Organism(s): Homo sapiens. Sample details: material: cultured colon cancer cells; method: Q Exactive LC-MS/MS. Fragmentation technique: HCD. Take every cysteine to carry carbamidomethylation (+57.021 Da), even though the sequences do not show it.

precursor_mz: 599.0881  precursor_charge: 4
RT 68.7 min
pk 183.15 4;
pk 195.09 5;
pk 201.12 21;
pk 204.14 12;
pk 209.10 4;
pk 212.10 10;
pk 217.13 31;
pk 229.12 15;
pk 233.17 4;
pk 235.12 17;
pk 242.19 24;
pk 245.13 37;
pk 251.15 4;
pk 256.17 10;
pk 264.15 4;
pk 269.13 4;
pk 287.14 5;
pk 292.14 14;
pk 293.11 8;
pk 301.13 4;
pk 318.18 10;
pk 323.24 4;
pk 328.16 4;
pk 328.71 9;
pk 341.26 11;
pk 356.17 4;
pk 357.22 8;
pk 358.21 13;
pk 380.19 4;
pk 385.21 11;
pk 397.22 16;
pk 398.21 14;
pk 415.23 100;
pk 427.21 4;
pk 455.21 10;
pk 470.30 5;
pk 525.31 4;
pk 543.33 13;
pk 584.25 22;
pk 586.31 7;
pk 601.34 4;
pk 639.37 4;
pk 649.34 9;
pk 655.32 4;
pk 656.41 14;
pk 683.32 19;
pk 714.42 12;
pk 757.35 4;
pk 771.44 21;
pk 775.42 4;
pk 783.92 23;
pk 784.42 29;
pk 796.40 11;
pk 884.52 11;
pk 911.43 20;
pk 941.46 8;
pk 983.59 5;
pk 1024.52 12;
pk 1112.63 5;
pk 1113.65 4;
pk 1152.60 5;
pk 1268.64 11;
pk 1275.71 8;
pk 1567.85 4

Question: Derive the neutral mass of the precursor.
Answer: The expression (m/z − 1.00728) × 4 evaluates to 2392.323 Da.

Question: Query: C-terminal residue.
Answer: K (lysine).

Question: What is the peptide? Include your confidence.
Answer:
1) LKVEPFLPGHYEVLDLKPNGK	0.99

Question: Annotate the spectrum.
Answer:
  204.14 y2
  242.19 b2
  269.13 int(PNG)
  292.14 int(PGH)
  318.18 y3
  323.24 b3-H2O
  328.71 y6^2
  341.26 b3
  357.22 int(KVE)
  358.21 int(PFL)
  397.22 y4-H2O
  398.21 y4-NH3
  415.23 y4
  455.21 int(PGHY)
  470.30 b4
  543.33 y5
  584.25 int(PGHYE)
  656.41 y6
  683.32 int(PGHYEV)
  714.42 b6
  771.44 y7
  783.92 y14^2
  784.42 y14^2 iso1
  884.52 y8
  983.59 y9
  1112.63 y10
  1275.71 y11